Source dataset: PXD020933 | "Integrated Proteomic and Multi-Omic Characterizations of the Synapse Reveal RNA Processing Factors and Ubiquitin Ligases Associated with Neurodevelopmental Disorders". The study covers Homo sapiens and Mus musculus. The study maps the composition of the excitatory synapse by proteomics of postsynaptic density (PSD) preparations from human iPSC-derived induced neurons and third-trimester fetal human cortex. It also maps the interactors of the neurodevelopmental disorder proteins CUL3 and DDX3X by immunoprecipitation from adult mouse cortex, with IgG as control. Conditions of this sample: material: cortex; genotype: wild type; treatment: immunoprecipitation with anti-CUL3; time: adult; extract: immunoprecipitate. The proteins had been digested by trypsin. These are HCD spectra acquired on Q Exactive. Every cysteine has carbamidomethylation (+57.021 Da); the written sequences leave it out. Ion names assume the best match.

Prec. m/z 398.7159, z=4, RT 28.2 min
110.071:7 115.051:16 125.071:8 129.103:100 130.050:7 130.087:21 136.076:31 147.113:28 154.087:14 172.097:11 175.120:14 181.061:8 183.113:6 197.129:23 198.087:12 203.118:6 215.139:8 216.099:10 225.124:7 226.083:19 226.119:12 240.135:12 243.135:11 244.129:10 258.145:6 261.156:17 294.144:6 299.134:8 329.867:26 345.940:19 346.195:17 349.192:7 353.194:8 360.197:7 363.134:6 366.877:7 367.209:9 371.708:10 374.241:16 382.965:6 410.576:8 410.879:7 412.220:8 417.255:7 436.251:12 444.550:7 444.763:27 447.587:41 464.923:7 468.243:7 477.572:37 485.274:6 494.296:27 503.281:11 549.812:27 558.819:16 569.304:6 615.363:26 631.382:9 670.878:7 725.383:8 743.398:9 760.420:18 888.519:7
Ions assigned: 129.103 y1-H2O; 147.113 y1; 549.812 y9-H2O²⁺; 444.763 y7²⁺; 494.296 y8²⁺; 615.363 y10²⁺; 329.867 y8³⁺; 130.087 y1-NH3; 760.420 y6; 261.156 y2; 374.241 y3; 558.819 y9²⁺; 436.251 y7-NH3²⁺; 503.281 y4; 244.129 y2-NH3; 371.708 y6-H2O²⁺; 743.398 y6-NH3; 631.382 y5; 412.220 b4-CH4SO; 410.576 y10³⁺; 299.134 b3-CH4SO; 670.878 y11-NH3²⁺; 888.519 y7; 363.134 b3; 485.274 y4-H2O
Proposed peptide: M(+15.99)SQLEVKEKELNK (99%)
Modifications: oxidation on M1
Chemical formula: C67H118N18O24S
Mass error: +3.6 ppm
Explained intensity: 50%
Backbone bonds with an ion: 10 of 12
Neutral mass: 1590.834 Da
Order taken from the database: M1-Q3